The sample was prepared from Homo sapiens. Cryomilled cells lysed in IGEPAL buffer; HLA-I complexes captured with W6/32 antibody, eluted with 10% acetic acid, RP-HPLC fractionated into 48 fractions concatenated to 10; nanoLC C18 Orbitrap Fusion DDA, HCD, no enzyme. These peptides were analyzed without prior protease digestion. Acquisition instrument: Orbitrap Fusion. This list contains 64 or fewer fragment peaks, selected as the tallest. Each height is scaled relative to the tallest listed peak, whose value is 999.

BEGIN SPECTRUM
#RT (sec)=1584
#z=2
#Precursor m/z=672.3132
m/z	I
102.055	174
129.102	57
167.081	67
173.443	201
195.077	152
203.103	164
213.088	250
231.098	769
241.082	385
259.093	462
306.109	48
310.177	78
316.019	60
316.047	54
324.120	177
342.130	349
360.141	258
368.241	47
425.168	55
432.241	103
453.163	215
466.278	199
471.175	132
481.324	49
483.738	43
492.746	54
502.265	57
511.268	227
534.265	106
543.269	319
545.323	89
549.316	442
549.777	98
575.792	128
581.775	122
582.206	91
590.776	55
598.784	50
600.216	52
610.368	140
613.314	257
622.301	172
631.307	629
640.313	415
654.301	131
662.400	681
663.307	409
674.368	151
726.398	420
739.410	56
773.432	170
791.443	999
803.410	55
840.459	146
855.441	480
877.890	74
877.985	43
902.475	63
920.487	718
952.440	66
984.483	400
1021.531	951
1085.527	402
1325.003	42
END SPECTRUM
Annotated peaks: [(310.18, "y2 +KY"), (466.28, "y3 +R"), (613.31, "y4 +M(ox)"), (726.40, "y5 +L"), (855.44, "y6 +E"), (984.48, "y7 +E"), (492.75, "y7++"), (1085.53, "y8 +T"), (543.27, "y8++"), (259.09, "b2 +EE"), (360.14, "b3 +T"), (581.78, "b9++"), (549.32, "y4-CH4SO"), (662.40, "y5-CH4SO"), (791.44, "y6-CH4SO"), (920.49, "y7-CH4SO"), (483.74, "y7-H2O++"), (1021.53, "y8-CH4SO"), (511.27, "y8-CH4SO++"), (534.27, "y8-H2O++"), (598.78, "y9-H2O++"), (241.08, "b2-H2O"), (342.13, "b3-H2O"), (471.18, "b4-H2O"), (600.22, "b5-H2O"), (102.06, "a1"), (231.10, "a2"), (640.31, "parent-CH4SO++"), (663.31, "parent-H2O++"), (432.24, "int(M(ox)RK)"), (545.32, "int(LM(ox)RK)")]
Best candidate: EETEELM(ox)RKY - firm
Calculated mass: 1342.6075 Da; Precursor mass error: +3.2 ppm; Bond coverage: 8 of 9; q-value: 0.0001; Protein match: Utrophin (UTRN, P46939); Location: 2346-2355; Precursor neutral mass: 1342.612 Da; Order not shown by the fragments: none